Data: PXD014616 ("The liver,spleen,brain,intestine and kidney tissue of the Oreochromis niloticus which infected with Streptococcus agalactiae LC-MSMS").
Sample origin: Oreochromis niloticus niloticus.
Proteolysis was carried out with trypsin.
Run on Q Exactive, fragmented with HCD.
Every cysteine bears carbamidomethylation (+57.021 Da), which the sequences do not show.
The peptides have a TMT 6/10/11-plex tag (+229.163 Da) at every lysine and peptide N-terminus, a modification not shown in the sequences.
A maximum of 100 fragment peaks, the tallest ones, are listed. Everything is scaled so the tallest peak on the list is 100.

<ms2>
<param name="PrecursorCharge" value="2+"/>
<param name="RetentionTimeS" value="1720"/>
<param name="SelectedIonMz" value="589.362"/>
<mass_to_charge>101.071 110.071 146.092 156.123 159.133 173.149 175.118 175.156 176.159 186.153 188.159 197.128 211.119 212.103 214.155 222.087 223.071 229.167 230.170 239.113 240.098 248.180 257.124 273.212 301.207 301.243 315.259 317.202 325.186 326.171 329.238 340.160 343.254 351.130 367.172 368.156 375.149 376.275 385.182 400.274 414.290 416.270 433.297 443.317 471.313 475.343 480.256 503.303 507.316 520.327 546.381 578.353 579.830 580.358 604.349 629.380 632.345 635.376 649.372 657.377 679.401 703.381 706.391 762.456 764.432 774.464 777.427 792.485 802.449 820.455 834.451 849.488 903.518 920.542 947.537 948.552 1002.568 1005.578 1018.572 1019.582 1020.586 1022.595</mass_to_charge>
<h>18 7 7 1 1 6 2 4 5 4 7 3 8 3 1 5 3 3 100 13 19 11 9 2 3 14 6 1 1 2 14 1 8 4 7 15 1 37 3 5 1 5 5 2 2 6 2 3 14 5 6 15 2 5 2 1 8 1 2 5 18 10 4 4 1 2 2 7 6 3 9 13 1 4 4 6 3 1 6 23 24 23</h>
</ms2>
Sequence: VSSEAVK, probability 98%
Modifications: only the fixed ones | Explained intensity: 37% | Organism: Oreochromis niloticus | Precursor neutral mass: 1176.709 Da
Fragment matches: [(230.17, "cleaved tag"), (301.24, "a1"), (329.24, "b1"), (375.15, "internal SSEA"), (376.28, "y1"), (416.27, "b2"), (475.34, "y2"), (503.30, "b3"), (546.38, "y3"), (580.36, "parent-H2O++"), (604.35, "a4"), (632.35, "b4"), (703.38, "b5"), (762.46, "y5"), (802.45, "b6"), (849.49, "y6")]